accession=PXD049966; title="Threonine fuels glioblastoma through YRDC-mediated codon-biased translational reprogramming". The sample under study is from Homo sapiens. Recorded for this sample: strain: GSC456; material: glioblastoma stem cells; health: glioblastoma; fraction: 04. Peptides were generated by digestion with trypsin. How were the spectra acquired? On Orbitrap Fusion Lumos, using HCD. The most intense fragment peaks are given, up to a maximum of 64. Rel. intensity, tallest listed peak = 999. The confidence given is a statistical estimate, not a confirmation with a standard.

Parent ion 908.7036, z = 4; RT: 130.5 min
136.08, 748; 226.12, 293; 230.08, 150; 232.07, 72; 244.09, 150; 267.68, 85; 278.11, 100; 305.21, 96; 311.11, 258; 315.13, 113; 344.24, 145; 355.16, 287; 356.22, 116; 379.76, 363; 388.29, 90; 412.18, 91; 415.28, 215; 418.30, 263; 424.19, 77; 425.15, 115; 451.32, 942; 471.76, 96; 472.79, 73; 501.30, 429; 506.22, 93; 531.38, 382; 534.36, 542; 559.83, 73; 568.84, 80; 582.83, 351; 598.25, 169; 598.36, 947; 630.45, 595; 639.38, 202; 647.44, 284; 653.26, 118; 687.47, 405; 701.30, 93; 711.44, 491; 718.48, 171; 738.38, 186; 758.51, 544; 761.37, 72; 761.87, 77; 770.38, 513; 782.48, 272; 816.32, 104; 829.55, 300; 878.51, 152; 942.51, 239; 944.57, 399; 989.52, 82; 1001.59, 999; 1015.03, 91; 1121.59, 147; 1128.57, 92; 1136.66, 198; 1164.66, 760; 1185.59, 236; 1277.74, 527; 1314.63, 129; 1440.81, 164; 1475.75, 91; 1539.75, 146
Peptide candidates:
1. [TMTpro]-LLVGAADGYLYM[Oxidation]YNLDPQEGGEC[Carbamidomethyl]ALM[Oxidation]K[TMTpro]: secure
Modified residues: a TMTpro tag on the N-terminus, oxidation on M12, carbamidomethylation on C23, oxidation on M26 and a TMTpro tag on K27; Elemental formula: C148[13C]14H253N33[15N]4O50S3; Bonds covered: 20 of 26; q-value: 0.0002; Source protein: WD repeat domain phosphoinositide-interacting protein 2 (WIPI2, Q9Y4P8); Protein's organism: Homo sapiens; Precursor neutral mass: 3630.785 Da
Fragment matches: imm. Y 136.08, int(PQ) 226.12, int(C[Carbamidomethyl]A) 232.07, int(ADG) 244.09, int(YN) 278.11, tag ion 305.21, int(YM[Oxidation]) 311.11, int(QEG) 315.13, int(PQE) 355.16, y(3) 2+ 356.22, int(PQEG) 412.18, b(1) 418.30, int(LYM[Oxidation]) 424.19, int(M[Oxidation]YN) 425.15, y(1) 451.32, y(5) 2+ 471.76, int(YNLD) 506.22, b(2) 531.38, y(2)-CH4SO 534.36, int(PQEGGE) 598.25, y(2) 598.36, b(3) 630.45, y(3)-CH4SO 647.44, b(4) 687.47, y(3) 711.44, y(4)-CH4SO 718.48, y(11)-CH4SO 2+ 738.38, b(5) 758.51, y(11)-H2O 2+ 761.37, y(11)-NH3 2+ 761.87, y(11) 2+ 770.38, y(4) 782.48, b(6) 829.55, y(5)-CH4SO 878.51, y(5) 942.51, b(7) 944.57, b(8) 1001.59, y(8)-CH4SO 1121.59, y(7) 1128.57, a(9) 1136.66, b(9) 1164.66, y(8) 1185.59, b(10) 1277.74, y(9) 1314.63, b(11) 1440.81, y(11)-CH4SO 1475.75, y(11) 1539.75